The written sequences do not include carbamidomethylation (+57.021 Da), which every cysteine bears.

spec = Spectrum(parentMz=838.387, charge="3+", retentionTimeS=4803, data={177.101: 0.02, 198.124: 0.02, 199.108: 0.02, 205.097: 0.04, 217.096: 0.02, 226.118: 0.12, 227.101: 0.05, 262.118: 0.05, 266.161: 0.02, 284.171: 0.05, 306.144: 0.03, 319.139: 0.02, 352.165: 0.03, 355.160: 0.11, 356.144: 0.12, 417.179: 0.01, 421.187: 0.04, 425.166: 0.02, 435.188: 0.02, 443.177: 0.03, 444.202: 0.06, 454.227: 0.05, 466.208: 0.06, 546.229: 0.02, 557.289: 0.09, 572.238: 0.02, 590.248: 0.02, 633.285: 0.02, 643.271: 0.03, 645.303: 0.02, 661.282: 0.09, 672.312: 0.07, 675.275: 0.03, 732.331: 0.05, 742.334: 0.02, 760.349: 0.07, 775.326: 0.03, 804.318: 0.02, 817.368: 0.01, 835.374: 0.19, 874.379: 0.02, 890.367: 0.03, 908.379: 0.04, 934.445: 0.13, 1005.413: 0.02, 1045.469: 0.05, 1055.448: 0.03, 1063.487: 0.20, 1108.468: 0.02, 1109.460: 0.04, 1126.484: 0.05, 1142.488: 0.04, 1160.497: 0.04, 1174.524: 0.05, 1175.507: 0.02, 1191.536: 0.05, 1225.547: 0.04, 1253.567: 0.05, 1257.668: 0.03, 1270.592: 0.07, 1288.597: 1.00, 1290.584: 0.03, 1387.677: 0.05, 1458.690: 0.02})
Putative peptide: FGFNPEESFAVPQEVYDLCHK
Estimated probability: 99%
Close rivals: nothing close
Modified residues: only the fixed ones
Formula: C115H161N27O35S
Monoisotopic mass: 2512.1369 Da
Intensity explained: 85%
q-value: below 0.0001
Protein match: Transketolase (SMACR_04018, A0A8S8ZPE7)
Species: Sordaria macrospora
Measured neutral mass: 2512.139 Da
Residues whose order the peaks leave open: F1-G2, P5-S8, H20-K21
Ions assigned:
y2: 284.171
y3: 444.202
y4: 557.289
y5: 672.312
y6: 835.374
y7: 934.445
y8: 1063.487
y9: 1191.536
y10: 1288.597
y11: 1387.677
y12: 1458.690
b2: 205.097
b3: 352.165
b4: 466.208
b8: 908.379
b9: 1055.448
b10: 1126.484
b11: 1225.547
y2-H2O: 266.161
y6-H2O: 817.368
y8-H2O: 1045.469
y9-NH3: 1174.524
y10-H2O: 1270.592
b5-NH3: 546.229
b6-NH3: 675.275
b7-NH3: 804.318
b8-H2O: 890.367
b10-H2O: 1108.468
b10-NH3: 1109.460
b20-NH3++: 1175.507
a2: 177.101
int PQ-CO: 198.124
int PE-CO: 199.108
int PQ: 226.118
int PE: 227.101
int FN: 262.118
int SFA: 306.144
int GFN: 319.139
int PQE: 355.160
int PEE: 356.144
int ESFA: 435.188
int PEES: 443.177
int VPQE: 454.227
int PEESF: 590.248
int PEESFA: 661.282

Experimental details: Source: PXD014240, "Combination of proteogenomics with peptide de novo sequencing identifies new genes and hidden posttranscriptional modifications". The biological source of the sample is Sordaria macrospora. Proteolysis was carried out with trypsin.